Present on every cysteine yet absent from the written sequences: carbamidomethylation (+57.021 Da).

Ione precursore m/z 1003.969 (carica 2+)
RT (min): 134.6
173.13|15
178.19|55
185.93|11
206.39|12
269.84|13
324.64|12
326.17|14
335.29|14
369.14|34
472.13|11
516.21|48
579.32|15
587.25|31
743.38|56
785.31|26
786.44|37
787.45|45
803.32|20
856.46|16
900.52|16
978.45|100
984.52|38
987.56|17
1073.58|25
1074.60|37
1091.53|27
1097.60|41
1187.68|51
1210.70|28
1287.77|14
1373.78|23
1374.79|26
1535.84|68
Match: (pyro)-QQEFADTLLPDSEAFQGK
Est. probability: 0.90
Close rivals: none in contention
Calculated mass: 2005.9269 Da
Protein match: DnaJ homolog subfamily C member 16 (DNAJC16, Q9Y2G8)
Location: 427-444
Organism: Homo sapiens
Order not shown by the fragments: Q1-E3, D6-T7, P10-K18
Fragment assignments: int. LPD 326.17, b3+ 369.14, b4+ 516.21, b5+ 587.25, b7-H2O+ 785.31, b7+ 803.32, y9+ 978.45, y10+ 1091.53

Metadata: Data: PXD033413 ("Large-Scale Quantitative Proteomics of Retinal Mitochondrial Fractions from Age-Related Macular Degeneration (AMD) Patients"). Taxon: Homo sapiens. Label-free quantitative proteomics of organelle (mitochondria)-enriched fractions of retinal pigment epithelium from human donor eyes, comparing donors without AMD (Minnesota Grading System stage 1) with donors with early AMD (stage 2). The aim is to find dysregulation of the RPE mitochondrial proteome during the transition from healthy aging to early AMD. Sample details: material: retinal pigment epithelium, organelle-enriched fraction; clinical group: early AMD (Minnesota Grading System stage 2). Digest: trypsin. Mass spectrometer: Orbitrap Fusion Lumos.